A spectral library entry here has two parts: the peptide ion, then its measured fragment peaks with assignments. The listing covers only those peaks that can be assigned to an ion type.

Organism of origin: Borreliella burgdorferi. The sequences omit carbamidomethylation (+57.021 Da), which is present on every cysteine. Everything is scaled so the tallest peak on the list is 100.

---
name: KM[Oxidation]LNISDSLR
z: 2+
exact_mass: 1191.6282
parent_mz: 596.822
mz: [86.097, 175.119, 212.140, 375.236, 564.824, 577.295, 690.379, 804.423, 917.506, 1000.543, 1064.542]
i: [21.9, 15.7, 18.1, 29.7, 57.7, 44.6, 25.7, 48.7, 100.0, 68.4, 24.1]
ion: ["L/I immonium", "y1", "b2-CH4SO", "y3", "precursor-CH4SO²⁺", "y5", "y6", "y7", "y8", "y9-CH4SO", "y9"]
Probability correct: 0.99

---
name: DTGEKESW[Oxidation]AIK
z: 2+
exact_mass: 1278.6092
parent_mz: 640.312
mz: [129.102, 130.086, 147.113, 189.087, 199.071, 217.082, 256.093, 260.197, 315.167, 532.276, 582.800, 620.342, 631.307, 660.285, 731.370, 749.380, 877.479, 949.391, 1006.522, 1020.426, 1063.544]
i: [100.0, 21.8, 42.2, 18.3, 6.9, 11.0, 9.6, 12.3, 6.0, 11.4, 14.3, 12.2, 9.1, 8.9, 10.2, 20.7, 21.1, 8.2, 6.8, 13.5, 14.0]
ion: ["y1-H2O", "y1-NH3", "y1", "a2", "b2-H2O", "b2", "b3-H2O", "y2", "int(GEK)", "y9²⁺", "y10²⁺", "y5", "precursor-H2O²⁺", "b6", "y6-H2O", "y6", "y7", "b8", "y8", "b9", "y9"]
Probability correct: 0.99

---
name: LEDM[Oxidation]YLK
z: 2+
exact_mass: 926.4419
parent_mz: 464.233
mz: [84.044, 84.081, 86.096, 102.055, 129.102, 130.086, 136.076, 147.113, 215.139, 260.197, 685.320, 814.364]
i: [5.4, 26.3, 100.0, 5.2, 50.1, 12.3, 27.8, 19.6, 5.9, 10.5, 4.8, 5.7]
ion: ["E-H2O immonium", "K-NH3 immonium", "L/I immonium", "E immonium", "y1-H2O", "y1-NH3", "Y immonium", "y1", "a2", "y2", "y5", "y6"]
Probability correct: 0.90

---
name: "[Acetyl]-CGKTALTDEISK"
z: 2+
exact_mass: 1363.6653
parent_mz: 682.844
mz: [102.055, 129.102, 130.087, 147.113, 203.049, 216.135, 234.145, 347.230, 476.273, 673.340, 673.838]
i: [18.9, 50.0, 26.1, 40.6, 14.2, 23.5, 100.0, 29.1, 13.1, 13.3, 16.0]
ion: ["E immonium", "y1-H2O", "y1-NH3", "y1", "b1", "y2-H2O", "y2", "y3", "y4", "b6", "precursor-H2O²⁺"]
Probability correct: 0.90